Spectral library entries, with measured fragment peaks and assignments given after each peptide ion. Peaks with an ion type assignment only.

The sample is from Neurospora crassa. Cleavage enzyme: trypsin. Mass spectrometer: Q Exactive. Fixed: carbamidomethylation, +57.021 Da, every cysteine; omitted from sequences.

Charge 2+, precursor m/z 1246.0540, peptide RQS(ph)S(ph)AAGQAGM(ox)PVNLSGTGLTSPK
• [112.087, 215] (imm(R-NH3))
• [129.103, 650] (y1-H2O)
• [129.114, 74] (a1)
• [130.086, 151] (y1-NH3)
• [147.113, 377] (y1)
• [226.154, 359] (y2-H2O)
• [244.166, 1000] (y2)
• [267.155, 76] (b2-H2O)
• [285.167, 701] (b2)
• [311.172, 74] (int. PVN)
• [331.199, 490] (y3)
• [354.188, 477] (b3-H3PO4)
• [432.247, 239] (y4)
• [527.323, 289] (y5-H2O)
• [592.223, 189] (b5-H3PO4)
• [602.349, 166] (y6)
• [663.264, 61] (b6-H3PO4)
• [703.398, 161] (y7)
• [760.418, 202] (y8)
• [847.451, 208] (y9)
• [960.539, 59] (y10)
• [1074.565, 174] (y11)
• [1197.081, 76] (p-H3PO4++)
• [1270.698, 227] (y13)
Probability: 99%

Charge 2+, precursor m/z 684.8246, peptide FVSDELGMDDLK
• [102.056, 57] (imm(E))
• [104.054, 31] (imm(M))
• [120.081, 1000] (imm(F))
• [129.103, 322] (y1-H2O)
• [130.087, 101] (y1-NH3)
• [143.118, 16] (int. LG-CO)
• [147.113, 163] (y1)
• [159.113, 16] (int. VS-CO)
• [169.098, 60] (int. VS-H2O)
• [171.113, 31] (int. LG)
• [175.072, 17] (int. SD-CO)
• [185.057, 19] (int. SD-H2O)
• [187.108, 18] (int. VS)
• [189.070, 18] (int. GM)
• [201.124, 71] (int. DL-CO)
• [203.067, 97] (int. SD)
• [215.139, 135] (int. EL-CO)
• [219.150, 591] (a2)
• [225.124, 42] (int. EL-H2O)
• [229.119, 35] (int. DL)
• [231.062, 17] (int. DD)
• [243.134, 81] (int. EL)
• [245.078, 33] (int. DE)
• [247.145, 106] (b2)
• [260.198, 107] (y2)
• [332.109, 90] (int. SDE)
• [344.147, 31] (int. DDL)
• [362.102, 36] (int. MDD)
• [375.223, 46] (y3)
• [417.179, 31] (int. LGMD)
• [419.124, 50] (int. GMDD)
• [490.252, 68] (y4)
• [621.292, 42] (y5)
• [678.314, 140] (y6)
• [791.403, 69] (y7)
• [920.437, 38] (y8)
• [1035.462, 32] (y9)
• [1122.501, 117] (y10)
Probability: 99%

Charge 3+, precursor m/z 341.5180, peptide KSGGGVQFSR
• [101.072, 388] (imm(Q))
• [112.088, 87] (imm(R-NH3))
• [120.081, 604] (imm(F))
• [158.093, 308] (y1-NH3)
• [175.120, 1000] (y1)
• [216.134, 50] (b2)
• [245.125, 179] (y2-NH3)
• [255.145, 174] (b3-H2O)
• [259.104, 142] (int. SGGG)
• [260.137, 146] (y4-H2O++)
• [262.152, 427] (y2)
• [330.176, 82] (b4)
• [359.207, 79] (a5)
• [369.188, 190] (b5-H2O)
• [387.200, 564] (b5)
• [391.210, 47] (y3-H2O)
• [392.191, 42] (y3-NH3)
• [409.220, 783] (y3)
• [458.273, 262] (a6)
• [486.266, 152] (b6)
• [519.268, 46] (y4-H2O)
• [520.253, 475] (y4-NH3)
• [537.278, 351] (y4)
Probability: 99%

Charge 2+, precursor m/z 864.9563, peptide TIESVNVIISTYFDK
• [102.056, 14] (imm(E))
• [120.081, 16] (imm(F))
• [129.103, 35] (y1-H2O)
• [130.087, 18] (y1-NH3)
• [136.076, 98] (imm(Y))
• [147.113, 40] (y1)
• [171.078, 10] (int. ST-H2O)
• [186.125, 47] (int. VN-CO)
• [187.145, 1000] (a2)
• [189.087, 33] (int. ST)
• [197.129, 11] (b2-H2O)
• [199.072, 60] (int. ES-H2O)
• [214.119, 101] (int. VN)
• [215.140, 361] (b2)
• [217.083, 32] (int. ES)
• [227.176, 17] (int. II)
• [243.135, 39] (int. IE)
• [244.129, 11] (y2-H2O)
• [262.140, 91] (y2)
• [265.118, 19] (int. TY)
• [283.143, 30] (int. SVN-H2O)
• [301.152, 48] (int. SVN)
• [313.188, 13] (int. VNV)
• [326.173, 10] (b3-H2O)
• [327.204, 89] (int. NVI)
• [334.142, 47] (int. STY-H2O)
• [344.183, 81] (b3)
• [352.153, 33] (int. STY)
• [400.221, 53] (int. SVNV)
• [409.208, 169] (y3)
• [413.206, 101] (b4-H2O)
• [430.194, 31] (int. ESVN)
• [431.214, 29] (b4)
• [440.288, 17] (int. NVII)
• [512.271, 11] (b5-H2O)
• [572.273, 101] (y4)
• [627.302, 12] (b6-NH3)
• [673.319, 80] (y5)
• [725.386, 12] (b7-H2O)
• [743.400, 17] (b7)
• [760.351, 202] (y6)
• [873.437, 166] (y7)
• [986.524, 166] (y8)
• [1085.591, 35] (y9)
• [1199.634, 65] (y10)
Probability: 99%